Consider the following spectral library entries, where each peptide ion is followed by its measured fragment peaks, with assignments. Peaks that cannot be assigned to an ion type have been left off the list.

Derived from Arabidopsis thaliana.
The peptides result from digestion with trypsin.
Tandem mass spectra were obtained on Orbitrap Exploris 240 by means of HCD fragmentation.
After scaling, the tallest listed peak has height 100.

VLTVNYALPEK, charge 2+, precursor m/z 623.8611
<peaks>
'129.103' '48.24' = y1-H2O
'130.086' '16.75' = y1-NH3
'136.076' '76.53' = imm(Y)
'147.114' '33.68' = y1
'173.129' '33.84' = internal-TV-CO
'183.149' '7.07' = internal-LP-CO
'185.165' '100.00' = a2
'187.143' '18.52' = internal-LT-CO
'197.129' '9.51' = internal-LT-H2O
'201.123' '22.80' = internal-TV
'211.145' '8.90' = internal-LP
'213.160' '33.57' = b2
'214.120' '6.74' = internal-VN
'215.139' '15.69' = internal-LT
'227.102' '9.13' = internal-PE
'258.144' '6.63' = y2-H2O
'278.115' '8.27' = internal-NY
'296.197' '15.96' = b3-H2O
'314.207' '12.79' = b3
'349.152' '12.53' = internal-NYA
'373.210' '63.75' = y3
'486.293' '11.74' = y4
'557.327' '13.61' = y5
'720.395' '11.50' = y6
'816.422' '6.79' = y7-H2O
'834.438' '37.76' = y7
'1034.552' '51.62' = y9
</peaks>
Confidence: 0.99

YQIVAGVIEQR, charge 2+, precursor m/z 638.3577
<peaks>
'136.076' '100.00' = imm(Y)
'175.120' '15.47' = y1
'275.103' '14.33' = b2-NH3
'284.198' '19.19' = internal-IVA
'292.131' '76.12' = b2
'303.179' '9.65' = y2
'327.205' '5.37' = internal-VAGV
'405.215' '10.43' = b3
'557.307' '6.57' = b5-H2O
'701.398' '17.72' = y6
'772.436' '29.39' = y7
'871.504' '27.56' = y8
'984.585' '22.18' = y9
</peaks>
Confidence: 0.99